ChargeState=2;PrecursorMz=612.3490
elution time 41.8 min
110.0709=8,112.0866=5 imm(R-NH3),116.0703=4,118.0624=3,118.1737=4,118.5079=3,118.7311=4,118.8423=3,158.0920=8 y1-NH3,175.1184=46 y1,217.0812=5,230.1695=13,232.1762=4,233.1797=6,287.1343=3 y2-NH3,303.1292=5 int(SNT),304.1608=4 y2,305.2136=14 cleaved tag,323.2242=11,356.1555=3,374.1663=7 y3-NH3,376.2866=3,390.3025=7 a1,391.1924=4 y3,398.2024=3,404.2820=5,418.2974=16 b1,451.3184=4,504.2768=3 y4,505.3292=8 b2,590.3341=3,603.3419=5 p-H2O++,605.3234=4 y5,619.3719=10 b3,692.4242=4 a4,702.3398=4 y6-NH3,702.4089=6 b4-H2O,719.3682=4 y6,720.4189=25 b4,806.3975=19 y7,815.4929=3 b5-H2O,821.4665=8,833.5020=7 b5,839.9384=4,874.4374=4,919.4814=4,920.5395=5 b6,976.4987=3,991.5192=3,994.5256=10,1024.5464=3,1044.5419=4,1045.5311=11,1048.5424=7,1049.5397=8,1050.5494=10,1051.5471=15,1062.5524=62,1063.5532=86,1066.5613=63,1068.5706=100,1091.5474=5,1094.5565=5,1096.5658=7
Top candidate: [TMTpro]-ISNTISER
ID confidence: 99%
Mods: a TMTpro tag on the N-terminus
Formula: C45[13C]7H91N13[15N]2O18
Precursor mass error: -0.6 ppm
Explained intensity: 31%
Protein: Polyunsaturated fatty acid 5-lipoxygenase (ALOX5, P09917)
Protein positions: 215-222
Protein's organism: Homo sapiens
Order not fixed by the main ion series: none

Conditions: Organism(s): Homo sapiens. Proteins were subjected to digestion with trypsin. The instrument in this experiment was Orbitrap Exploris 480; ions were fragmented by HCD.